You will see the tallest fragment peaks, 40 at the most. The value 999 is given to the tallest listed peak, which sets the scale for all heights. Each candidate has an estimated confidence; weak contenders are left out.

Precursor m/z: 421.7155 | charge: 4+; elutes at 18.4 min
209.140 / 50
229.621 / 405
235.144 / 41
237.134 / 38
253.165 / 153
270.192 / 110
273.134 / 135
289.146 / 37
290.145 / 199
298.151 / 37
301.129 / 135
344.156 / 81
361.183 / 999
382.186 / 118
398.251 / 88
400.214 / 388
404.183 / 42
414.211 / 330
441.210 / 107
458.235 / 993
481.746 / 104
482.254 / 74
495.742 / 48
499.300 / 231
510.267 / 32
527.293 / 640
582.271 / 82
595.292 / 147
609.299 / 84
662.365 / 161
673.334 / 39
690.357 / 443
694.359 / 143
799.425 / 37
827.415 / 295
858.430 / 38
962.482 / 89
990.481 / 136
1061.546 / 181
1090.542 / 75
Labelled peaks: [(290.145, "y2"), (361.183, "y3"), (458.235, "y4"), (229.621, "y4(2+)"), (595.292, "y5"), (298.151, "y5(2+)"), (694.359, "y6"), (270.192, "b2"), (398.251, "b3"), (527.293, "b4"), (690.357, "b5"), (827.415, "b6"), (414.211, "b6(2+)"), (990.481, "b7"), (495.742, "b7(2+)"), (344.156, "y3-17"), (441.210, "y4-17"), (289.146, "y5-18(2+)"), (253.165, "b2-17"), (510.267, "b4-17"), (673.334, "b5-17"), (499.300, "a4"), (662.365, "a5"), (799.425, "a6"), (962.482, "a7"), (209.140, "int VH-28"), (237.134, "int VH"), (273.134, "int YH-28"), (301.129, "int YH")]
Ranking:
  LRQEYHYVHPADR, 0.99
Formula: C75H110N24O21
Theoretical neutral mass: 1682.8277 Da
Error: +3.1 ppm
Organism: Leishmania mexicana
Stretches of unproven order: L1-R2, D12-R13

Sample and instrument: Taxon: Leishmania mexicana MHOM/GT/2001/U1103. Experimental condition: strain: MHOM/GT/2001/U1103 Cas9 T7; material: flagellar skeletons (axonemes) of promastigotes; genotype: parental (Cas9 T7); extract: detergent- and salt-insoluble flagellar skeleton fraction. Protease for the digest: trypsin. Instrument = Q Exactive; fragmentation = HCD.